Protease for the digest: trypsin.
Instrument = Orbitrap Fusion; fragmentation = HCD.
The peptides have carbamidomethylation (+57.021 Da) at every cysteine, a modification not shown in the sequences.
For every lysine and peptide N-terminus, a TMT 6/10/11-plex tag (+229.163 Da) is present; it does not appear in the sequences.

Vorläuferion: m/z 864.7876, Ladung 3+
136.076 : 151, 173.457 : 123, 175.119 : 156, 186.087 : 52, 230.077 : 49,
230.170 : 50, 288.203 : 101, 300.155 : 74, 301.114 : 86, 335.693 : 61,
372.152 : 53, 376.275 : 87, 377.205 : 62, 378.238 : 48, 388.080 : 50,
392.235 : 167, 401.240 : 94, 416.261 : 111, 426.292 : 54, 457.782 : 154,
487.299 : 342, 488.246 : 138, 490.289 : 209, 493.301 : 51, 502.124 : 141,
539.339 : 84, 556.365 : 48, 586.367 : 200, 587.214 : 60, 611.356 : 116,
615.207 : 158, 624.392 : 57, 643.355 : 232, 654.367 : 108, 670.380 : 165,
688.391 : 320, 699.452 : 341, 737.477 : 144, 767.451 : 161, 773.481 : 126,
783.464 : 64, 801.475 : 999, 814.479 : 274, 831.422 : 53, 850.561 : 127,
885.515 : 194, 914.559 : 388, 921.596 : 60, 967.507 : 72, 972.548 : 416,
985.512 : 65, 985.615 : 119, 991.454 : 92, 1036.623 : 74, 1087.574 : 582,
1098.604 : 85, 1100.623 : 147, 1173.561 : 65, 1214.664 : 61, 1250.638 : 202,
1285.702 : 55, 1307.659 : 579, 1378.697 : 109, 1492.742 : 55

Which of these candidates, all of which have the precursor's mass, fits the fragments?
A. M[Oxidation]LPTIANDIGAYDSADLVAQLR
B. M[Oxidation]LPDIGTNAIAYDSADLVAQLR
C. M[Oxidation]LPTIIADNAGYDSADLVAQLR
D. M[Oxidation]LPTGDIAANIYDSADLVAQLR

C, namely M[Oxidation]LPTIIADNAGYDSADLVAQLR.

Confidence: 99%
Annotated peaks: 136.076 Imm-Y, 175.119 y1, 186.087 NA internal, 230.077 DN internal, 230.170 cleaved tag, 288.203 y2, 300.155 IAD internal, 301.114 ADN internal, 372.152 ADNA internal, 377.205 b1, 416.261 y3, 426.292 b2-CH4SO, 487.299 y4, 490.289 b2, 586.367 y5, 624.392 b4-CH4SO, 670.380 b4-H2O, 688.391 b4, 699.452 y6, 737.477 b5-CH4SO, 773.481 a5, 783.464 b5-H2O, 801.475 b5, 814.479 y7, 850.561 b6-CH4SO, 885.515 y8, 914.559 b6, 921.596 b7-CH4SO, 972.548 y9, 1036.623 b8-CH4SO, 1087.574 y10, 1100.623 b8, 1214.664 b9, 1250.638 y11, 1285.702 b10, 1307.659 y12, 1378.697 y13, 1492.742 y14